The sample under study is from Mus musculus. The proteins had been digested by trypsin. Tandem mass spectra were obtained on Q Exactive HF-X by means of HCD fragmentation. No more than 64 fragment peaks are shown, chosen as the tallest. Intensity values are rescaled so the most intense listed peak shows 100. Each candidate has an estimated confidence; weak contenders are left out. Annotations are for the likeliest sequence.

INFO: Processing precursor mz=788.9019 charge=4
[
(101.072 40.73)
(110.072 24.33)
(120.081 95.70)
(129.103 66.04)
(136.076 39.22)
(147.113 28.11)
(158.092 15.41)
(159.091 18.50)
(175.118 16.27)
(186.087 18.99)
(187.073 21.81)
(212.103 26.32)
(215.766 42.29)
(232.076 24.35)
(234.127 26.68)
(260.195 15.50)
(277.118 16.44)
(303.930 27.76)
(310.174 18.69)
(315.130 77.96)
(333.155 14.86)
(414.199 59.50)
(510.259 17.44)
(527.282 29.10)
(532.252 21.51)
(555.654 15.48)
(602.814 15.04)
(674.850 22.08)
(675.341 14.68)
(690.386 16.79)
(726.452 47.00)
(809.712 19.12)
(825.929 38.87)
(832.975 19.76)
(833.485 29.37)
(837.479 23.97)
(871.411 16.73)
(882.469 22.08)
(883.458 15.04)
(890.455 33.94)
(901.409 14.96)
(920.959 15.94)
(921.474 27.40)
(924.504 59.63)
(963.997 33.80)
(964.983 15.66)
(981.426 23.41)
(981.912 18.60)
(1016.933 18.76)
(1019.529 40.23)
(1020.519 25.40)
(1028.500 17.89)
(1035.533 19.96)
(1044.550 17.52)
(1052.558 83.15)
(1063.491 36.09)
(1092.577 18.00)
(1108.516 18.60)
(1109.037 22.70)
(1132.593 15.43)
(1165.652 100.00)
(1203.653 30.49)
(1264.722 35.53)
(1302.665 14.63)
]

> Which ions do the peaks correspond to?
y1 = 147.113 | y2 = 310.174 | y7 = 882.469 | y8 = 1019.529 | y8++ = 510.259 | y9 = 1132.593 | y10 = 1203.653 | y13+++ = 527.282 | y14++ = 825.929 | y15++ = 890.455 | y16++ = 963.997 | y17++ = 1028.500 | y18++ = 1108.516 | y20+++ = 809.712 | b7 = 726.452 | y1-H2O = 129.103 | internal-EAN = 315.130 | imm. H = 110.072 | imm. F = 120.081 | imm. Y = 136.076 | imm. W = 159.091

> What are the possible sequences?
#1 LKGVLTNPNC[Carbamidomethyl]EFEANYVAIHTLATWYK (0.99)